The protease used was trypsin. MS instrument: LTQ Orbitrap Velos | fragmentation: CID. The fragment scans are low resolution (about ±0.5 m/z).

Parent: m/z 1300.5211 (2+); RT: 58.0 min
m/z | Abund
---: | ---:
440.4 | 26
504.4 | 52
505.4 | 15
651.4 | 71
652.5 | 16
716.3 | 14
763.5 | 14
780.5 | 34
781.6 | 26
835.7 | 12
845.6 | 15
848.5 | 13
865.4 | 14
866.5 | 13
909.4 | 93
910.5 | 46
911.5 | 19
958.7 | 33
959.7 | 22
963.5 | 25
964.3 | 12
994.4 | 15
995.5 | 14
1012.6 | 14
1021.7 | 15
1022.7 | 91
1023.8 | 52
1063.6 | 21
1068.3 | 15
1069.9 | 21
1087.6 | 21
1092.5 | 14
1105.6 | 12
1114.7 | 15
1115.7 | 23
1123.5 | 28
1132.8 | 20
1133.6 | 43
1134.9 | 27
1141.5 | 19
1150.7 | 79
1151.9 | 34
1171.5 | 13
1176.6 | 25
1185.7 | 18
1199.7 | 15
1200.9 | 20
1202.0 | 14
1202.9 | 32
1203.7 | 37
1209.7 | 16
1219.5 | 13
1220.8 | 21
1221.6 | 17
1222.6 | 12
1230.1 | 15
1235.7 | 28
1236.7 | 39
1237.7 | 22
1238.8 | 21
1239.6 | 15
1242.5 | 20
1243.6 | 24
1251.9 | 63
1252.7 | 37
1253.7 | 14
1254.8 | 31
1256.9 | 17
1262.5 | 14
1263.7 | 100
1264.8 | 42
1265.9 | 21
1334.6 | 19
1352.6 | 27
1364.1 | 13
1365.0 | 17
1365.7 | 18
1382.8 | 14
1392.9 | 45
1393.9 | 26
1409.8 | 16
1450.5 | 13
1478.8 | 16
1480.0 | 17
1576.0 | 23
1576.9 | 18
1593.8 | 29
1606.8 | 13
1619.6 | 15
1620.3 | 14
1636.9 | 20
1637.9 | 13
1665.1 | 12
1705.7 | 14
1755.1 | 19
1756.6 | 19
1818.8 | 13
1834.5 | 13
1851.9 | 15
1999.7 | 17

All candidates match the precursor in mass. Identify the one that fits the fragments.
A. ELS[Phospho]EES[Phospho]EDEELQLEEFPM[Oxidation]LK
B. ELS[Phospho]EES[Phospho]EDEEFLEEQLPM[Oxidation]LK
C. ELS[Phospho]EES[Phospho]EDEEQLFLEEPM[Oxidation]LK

ELS[Phospho]EES[Phospho]EDEELQLEEFPM[Oxidation]LK, listed as A. Matching the b and y ions to the spectrum gives 13 for A, 7 for B and 8 for C.

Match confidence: secure, 98%
Ion assignments: 504.4 -> y4, 651.4 -> y5, 780.5 -> y6, 909.4 -> y7, 1022.7 -> y8, 1150.7 -> y9, 1263.7 -> y10, 1392.9 -> y11, 1636.9 -> y13, 964.3 -> b7, 1450.5 -> b11, 763.5 -> y6-NH3, 1133.6 -> y9-NH3, 1352.6 -> b11-H3PO4, 1851.9 -> b15-H3PO4, 1251.9 -> precursor-H3PO4^2, 505.4 -> y4 13C, 652.5 -> y5 13C, 910.5 -> y7 13C, 1023.8 -> y8 13C, 1151.9 -> y9 13C, 1264.8 -> y10 13C, 1393.9 -> y11 13C, 1637.9 -> y13 13C